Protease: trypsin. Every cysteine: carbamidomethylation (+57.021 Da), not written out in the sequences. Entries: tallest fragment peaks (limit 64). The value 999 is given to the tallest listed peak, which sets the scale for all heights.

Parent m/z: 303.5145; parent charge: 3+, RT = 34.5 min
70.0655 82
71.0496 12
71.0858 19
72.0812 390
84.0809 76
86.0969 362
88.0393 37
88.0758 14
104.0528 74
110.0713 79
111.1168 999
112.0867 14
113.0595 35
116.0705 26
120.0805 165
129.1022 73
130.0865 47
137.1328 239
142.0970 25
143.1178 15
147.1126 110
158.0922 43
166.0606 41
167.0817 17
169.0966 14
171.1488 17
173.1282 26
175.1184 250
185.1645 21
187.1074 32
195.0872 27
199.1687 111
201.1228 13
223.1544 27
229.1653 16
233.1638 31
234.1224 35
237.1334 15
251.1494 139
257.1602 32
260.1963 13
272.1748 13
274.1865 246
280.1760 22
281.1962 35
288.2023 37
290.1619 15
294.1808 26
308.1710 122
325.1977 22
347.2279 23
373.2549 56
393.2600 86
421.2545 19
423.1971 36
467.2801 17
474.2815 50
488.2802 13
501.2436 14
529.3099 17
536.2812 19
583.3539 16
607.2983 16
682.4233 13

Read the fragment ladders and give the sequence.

Converting the precursor at m/z 303.5145 (3+) to neutral mass gives 907.522 Da.

y series | from C-terminus | start H2O + H+ (19.018):
y1 175.1184: +156.1006 = R
y2 274.1865: +99.0681 = V
y3 373.2549: +99.0684 = V
y4 488.2802: +115.0253 = D
Taking the last y ion from MH+ leaves 420.25 = an unresolved gap

b ladder (N-terminus first), start = proton (1.007):
b2 251.1494: +250.1421 = possibly H + L/I (order not shown)
b3 308.1710: +57.0216 = G
b4 421.2545: +113.0835 = L/I
b5 536.2812: +115.0267 = D
Final b -> MH+ less water: 354.24 = an unresolved gap

Together the steps give <250.1421>GLDVVR, with each open stretch written as its mass. L = Leu or Ile.

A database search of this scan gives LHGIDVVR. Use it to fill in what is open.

250.1421 = LH (calculated 250.143)
Its calculated mass is 907.524 Da, and the precursor gives 907.522.

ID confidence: secure, 99%
Interpreted peaks: 72.08 imm V | 86.10 imm L/I | 88.04 imm D | 110.07 imm H | 112.09 imm R-NH3 | 158.09 y1-NH3+ | 175.12 y1+ | 223.15 a2+ | 251.15 b2+ | 257.16 y2-NH3+ | 274.19 y2+ | 280.18 a3+ | 290.16 b3-H2O+ | 308.17 b3+ | 373.25 y3+ | 393.26 a4+ | 421.25 b4+ | 423.20 int(HGID) | 488.28 y4+ | 536.28 b5+ | 583.35 y5-H2O+